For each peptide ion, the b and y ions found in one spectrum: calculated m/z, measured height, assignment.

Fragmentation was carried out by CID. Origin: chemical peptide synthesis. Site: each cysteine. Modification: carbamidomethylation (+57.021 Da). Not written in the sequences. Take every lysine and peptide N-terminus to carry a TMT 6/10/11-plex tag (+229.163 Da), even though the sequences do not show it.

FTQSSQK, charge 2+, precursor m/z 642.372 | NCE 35
376.276 (Intensität 41) = y1+;
377.239 (Intensität 50) = b1+;
478.286 (Intensität 21) = b2+;
504.334 (Intensität 17) = y2+;
591.366 (Intensität 24) = y3+;
606.345 (Intensität 41) = b3+;
678.398 (Intensität 37) = y4+;
693.377 (Intensität 20) = b4+;
780.409 (Intensität 12) = b5+;
806.457 (Intensität 23) = y5+;
907.505 (Intensität 100) = y6+;
908.468 (Intensität 39) = b6+

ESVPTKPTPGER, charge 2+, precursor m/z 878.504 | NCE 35
359.213 (Intensität 19) = b1+;
446.245 (Intensität 36) = b2+;
458.236 (Intensität 10) = y4+;
545.313 (Intensität 35) = b3+;
550.839 (Intensität 5) = b6++;
559.283 (Intensität 1) = y5+;
606.351 (Intensität 30) = y9++;
642.366 (Intensität 2) = b4+;
649.890 (Intensität 8) = b8++;
656.336 (Intensität 34) = y6+;
699.401 (Intensität 33) = y11++;
726.927 (Intensität 3) = b10++;
743.414 (Intensität 3) = b5+;
791.448 (Intensität 18) = b11++;
1013.594 (Intensität 6) = y7+;
1100.672 (Intensität 23) = b6+;
1114.642 (Intensität 4) = y8+;
1211.695 (Intensität 100) = y9+;
1298.772 (Intensität 8) = b8+;
1310.763 (Intensität 8) = y10+;
1397.795 (Intensität 16) = y11+;
1581.889 (Intensität 13) = b11+

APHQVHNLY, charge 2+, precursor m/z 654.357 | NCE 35
273.637 (Intensität 1) = y4++;
301.207 (Intensität 6) = b1+;
332.192 (Intensität 2) = b4++;
381.727 (Intensität 4) = b5++;
409.208 (Intensität 1) = y3+;
450.256 (Intensität 23) = b6++;
507.278 (Intensität 100) = b7++;
535.319 (Intensität 9) = b3+;
546.267 (Intensität 18) = y4+;
563.820 (Intensität 84) = b8++;
645.336 (Intensität 31) = y5+;
663.378 (Intensität 11) = b4+;
762.446 (Intensität 34) = b5+;
773.394 (Intensität 2) = y6+;
899.505 (Intensität 9) = b6+;
1007.506 (Intensität 6) = y8+

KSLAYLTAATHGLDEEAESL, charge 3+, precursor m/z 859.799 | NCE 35
394.276 (Intensität 1) = b3++;
429.794 (Intensität 2) = b4++;
511.326 (Intensität 4) = b5++;
567.868 (Intensität 6) = b6++;
618.392 (Intensität 6) = b7++;
653.910 (Intensität 3) = b8++;
677.299 (Intensität 12) = y6+;
689.429 (Intensität 8) = b9++;
739.953 (Intensität 4) = b10++;
787.544 (Intensität 100) = b3+;
808.482 (Intensität 4) = b11++;
836.993 (Intensität 3) = b12++;
893.535 (Intensität 13) = b13++;
951.048 (Intensität 16) = b14++;
952.468 (Intensität 2) = y18++;
1015.570 (Intensität 13) = b15++;
1080.091 (Intensität 25) = b16++;
1099.490 (Intensität 1) = y10+;
1115.610 (Intensität 25) = b17++;
1180.131 (Intensität 41) = b18++;
1200.538 (Intensität 1) = y11+;
1223.647 (Intensität 2) = b19++;
1271.575 (Intensität 1) = y12+